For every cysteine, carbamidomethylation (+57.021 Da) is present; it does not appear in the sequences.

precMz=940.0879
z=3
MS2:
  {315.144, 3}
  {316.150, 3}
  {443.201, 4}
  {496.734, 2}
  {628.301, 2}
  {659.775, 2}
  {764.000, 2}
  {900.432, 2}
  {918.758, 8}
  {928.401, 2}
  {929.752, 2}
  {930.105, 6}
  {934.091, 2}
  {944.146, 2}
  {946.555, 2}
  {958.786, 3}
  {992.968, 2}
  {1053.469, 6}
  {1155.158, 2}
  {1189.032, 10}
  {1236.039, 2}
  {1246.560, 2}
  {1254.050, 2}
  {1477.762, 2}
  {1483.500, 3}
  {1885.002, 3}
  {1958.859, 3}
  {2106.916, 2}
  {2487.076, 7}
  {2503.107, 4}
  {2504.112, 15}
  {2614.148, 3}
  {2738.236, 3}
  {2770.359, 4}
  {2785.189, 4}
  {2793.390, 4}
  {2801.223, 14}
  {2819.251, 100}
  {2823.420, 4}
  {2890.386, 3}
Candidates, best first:
* WQQGNVFSCSVM(ox)HEALHN(deam)HYTQK (confidence 30%)
* WQQGNVFSCSVM(ox)HEALHNHYTQ(deam)K (confidence 10%)
The fragments leave the site open.
Fragment matches for the leading candidate: 2504.112: y21+ | 918.758: parent-CH4SO+++ | 2487.076: y21-NH3+ | 1053.469: y17++ | 443.201: b3+ | 1958.859: y16+ | 2614.148: y22-H2O+ | 315.144: b2+ | 934.091: parent-H2O+++

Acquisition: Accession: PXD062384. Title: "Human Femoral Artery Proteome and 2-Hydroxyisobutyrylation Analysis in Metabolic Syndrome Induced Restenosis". Sample from Homo sapiens. The proteins underwent trypsin digestion. Instrument of acquisition: timsTOF Pro. These are deconvoluted peaks, so an ion of higher charge, the precursor included, can appear at its 1+ m/z.